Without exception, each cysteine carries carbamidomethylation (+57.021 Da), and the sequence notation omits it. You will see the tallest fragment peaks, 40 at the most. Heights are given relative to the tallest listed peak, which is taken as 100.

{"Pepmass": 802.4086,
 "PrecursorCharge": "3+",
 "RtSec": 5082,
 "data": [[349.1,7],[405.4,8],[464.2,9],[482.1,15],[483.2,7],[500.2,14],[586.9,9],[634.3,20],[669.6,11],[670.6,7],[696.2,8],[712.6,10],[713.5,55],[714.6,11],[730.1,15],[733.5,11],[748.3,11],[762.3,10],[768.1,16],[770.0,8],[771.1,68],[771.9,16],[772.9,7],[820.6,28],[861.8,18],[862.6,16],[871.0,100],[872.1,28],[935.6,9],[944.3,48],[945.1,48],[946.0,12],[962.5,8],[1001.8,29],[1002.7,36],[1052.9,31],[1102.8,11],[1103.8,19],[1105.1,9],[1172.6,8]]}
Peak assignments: 405.4 [y3], 500.2 [b5-H2O], 586.9 [y11++], 634.3 [y6], 713.5 [y13++ or b20+++], 733.5 [y7], 748.3 [b7-H2O], 771.1 [y14++], 820.6 [y15++], 871.0 [y16++], 944.3 [y17++], 962.5 [y9], 1052.9 [y19++], 1172.6 [y11]
Assignment: EATTDFTVDSR[Label:13C(6)15N(4)]PLTQVGGDHIK[Label:13C(6)15N(2)] (prob. 0.99)
Mods: a heavy SILAC label on R11 and a heavy SILAC label on K22
Theoretical neutral mass: 2404.1989 Da
Precursor mass error: +2.1 ppm
Explained intensity: 52%
Cleavages seen: 10 of 21
Protein match: Filamin-B (FLNB, O75369)
Protein positions: 1246-1267
Taxon: Homo sapiens
Measured neutral mass: 2404.204 Da
Order not shown by the fragments: E1-T3, T4-D5, D9-R11, P12-L13, T14-Q15, G17-D19, H20-K22

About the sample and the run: Source organism: Homo sapiens. Recorded for this sample: strain: RPE-1; material: cell lysate; extract: GFP nanotrap immunoprecipitation; silac channels: GFP (light), GFP-SNX3 (medium), GFP-SNX12 (heavy). The peptides result from digestion with trypsin. For these measurements the instrument was LTQ Orbitrap Velos and fragmentation was done by CID. Fragment tolerance: 0.5 m/z.